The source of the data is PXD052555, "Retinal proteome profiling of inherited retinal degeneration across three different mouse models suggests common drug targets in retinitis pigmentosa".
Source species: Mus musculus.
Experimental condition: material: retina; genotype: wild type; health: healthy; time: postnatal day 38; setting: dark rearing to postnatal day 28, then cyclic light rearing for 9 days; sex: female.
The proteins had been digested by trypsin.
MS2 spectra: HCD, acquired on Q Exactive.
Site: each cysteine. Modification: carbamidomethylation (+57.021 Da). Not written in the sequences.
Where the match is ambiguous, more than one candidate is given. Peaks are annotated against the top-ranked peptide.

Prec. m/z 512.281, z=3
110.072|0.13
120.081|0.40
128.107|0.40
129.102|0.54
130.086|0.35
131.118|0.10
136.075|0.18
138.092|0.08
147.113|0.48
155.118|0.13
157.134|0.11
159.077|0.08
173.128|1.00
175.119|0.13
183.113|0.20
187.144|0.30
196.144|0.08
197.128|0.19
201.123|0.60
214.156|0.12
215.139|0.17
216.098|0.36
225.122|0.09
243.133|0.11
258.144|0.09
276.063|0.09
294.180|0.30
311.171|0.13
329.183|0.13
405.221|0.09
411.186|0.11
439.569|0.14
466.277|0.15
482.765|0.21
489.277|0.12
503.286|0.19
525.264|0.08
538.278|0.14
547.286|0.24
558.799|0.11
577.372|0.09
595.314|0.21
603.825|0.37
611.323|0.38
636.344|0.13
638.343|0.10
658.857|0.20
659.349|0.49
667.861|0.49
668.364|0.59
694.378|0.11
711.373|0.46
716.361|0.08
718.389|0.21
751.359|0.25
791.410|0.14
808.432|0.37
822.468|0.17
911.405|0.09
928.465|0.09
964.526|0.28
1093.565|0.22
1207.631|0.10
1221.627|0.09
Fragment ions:
147.113: y1
466.277: y3
595.314: y4
808.432: y6
964.526: y8
482.765: y8++
1093.565: y9
547.286: y9++
603.825: y10++
667.861: y11++
711.373: y12++
201.123: b2
329.183: b3
129.102: y1-H2O
130.086: y1-NH3
791.410: y6-NH3
538.278: y9-H2O++
658.857: y11-H2O++
659.349: y11-NH3++
183.113: b2-H2O
311.171: b3-H2O
173.128: a2
215.139: internal-LE-CO
216.098: internal-SQ
225.122: internal-LE-H2O
243.133: internal-LE
136.075: imm. Y
668.364: y11++ 13C
ID: LSQLEGVNVERYK (almost certain, 99%)
Elemental formula: C67H111N19O22
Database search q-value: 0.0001
Taxon: Mus musculus
Observed mass: 1533.821 Da
Residues the ladder does not order: G6-V7, N8-V9, R11-Y12